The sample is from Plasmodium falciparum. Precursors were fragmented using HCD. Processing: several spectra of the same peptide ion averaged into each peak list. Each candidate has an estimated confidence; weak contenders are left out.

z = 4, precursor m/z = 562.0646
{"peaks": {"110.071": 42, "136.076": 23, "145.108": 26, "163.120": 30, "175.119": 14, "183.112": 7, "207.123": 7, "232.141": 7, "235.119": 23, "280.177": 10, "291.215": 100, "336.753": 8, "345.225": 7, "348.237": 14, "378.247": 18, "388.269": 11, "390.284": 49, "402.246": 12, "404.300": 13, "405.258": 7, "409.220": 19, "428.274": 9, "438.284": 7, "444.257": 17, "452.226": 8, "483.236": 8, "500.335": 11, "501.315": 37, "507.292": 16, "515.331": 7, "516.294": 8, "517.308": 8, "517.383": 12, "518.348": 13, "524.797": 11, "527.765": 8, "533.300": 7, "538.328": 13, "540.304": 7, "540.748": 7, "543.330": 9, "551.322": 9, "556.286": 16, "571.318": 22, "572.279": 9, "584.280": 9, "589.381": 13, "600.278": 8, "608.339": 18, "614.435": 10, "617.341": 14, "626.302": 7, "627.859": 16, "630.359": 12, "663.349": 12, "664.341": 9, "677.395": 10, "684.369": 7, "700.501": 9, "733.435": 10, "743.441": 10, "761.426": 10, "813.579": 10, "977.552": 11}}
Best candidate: (+144.10)-SIAIMRPNNLVHFTESK(+144.10), 99%
Elemental formula: C94[13C]6H165N27[15N]2O27S | Calculated monoisotopic mass: 2244.2292 Da | Explained intensity: 32% | Backbone bonds with an ion: 9 of 16
Interpreted peaks: 291.215 is y1, 378.247 is y2, 507.292 is y3, 608.339 is y4, 232.141 is b1, 345.225 is b2, 571.318 is b9 2+, 627.859 is b10 2+, 677.395 is b11 2+, 388.269 is a3, 110.071 is imm. H, 145.108 is intact tag